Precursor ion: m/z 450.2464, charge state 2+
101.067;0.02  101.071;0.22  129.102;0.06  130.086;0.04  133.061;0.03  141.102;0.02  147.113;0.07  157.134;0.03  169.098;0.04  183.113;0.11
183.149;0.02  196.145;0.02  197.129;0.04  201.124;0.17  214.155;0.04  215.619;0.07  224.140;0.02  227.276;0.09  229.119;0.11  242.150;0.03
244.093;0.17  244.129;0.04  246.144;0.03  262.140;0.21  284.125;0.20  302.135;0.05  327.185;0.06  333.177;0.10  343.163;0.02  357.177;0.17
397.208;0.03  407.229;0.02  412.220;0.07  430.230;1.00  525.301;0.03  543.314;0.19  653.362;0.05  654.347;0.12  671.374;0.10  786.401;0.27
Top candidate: LDQLPADK (prob. 99%)
Modifications: none
Elemental formula: C39H66N10O14
Calculated mass: 898.4760 Da
Explained intensity: 88%
Annotation: 101.07 = imm. Q, 129.10 = y1-H2O, 130.09 = y1-NH3, 141.10 = int(PA-CO), 147.11 = y1, 169.10 = int(PA), 201.12 = a2, 214.16 = int(QL-CO), 215.62 = y4^2+, 229.12 = b2, 242.15 = int(QL), 244.09 = int(DQ), 244.13 = y2-H2O, 262.14 = y2, 284.13 = int(PAD), 327.19 = y6-H2O^2+, 333.18 = y3, 357.18 = b3, 397.21 = int(LPAD), 412.22 = y4-H2O, 430.23 = y4, 525.30 = y5-H2O, 543.31 = y5, 653.36 = y6-H2O, 654.35 = y6-NH3, 671.37 = y6, 786.40 = y7

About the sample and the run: Enzymatic digestion was performed using trypsin. Which fragmentation method? HCD.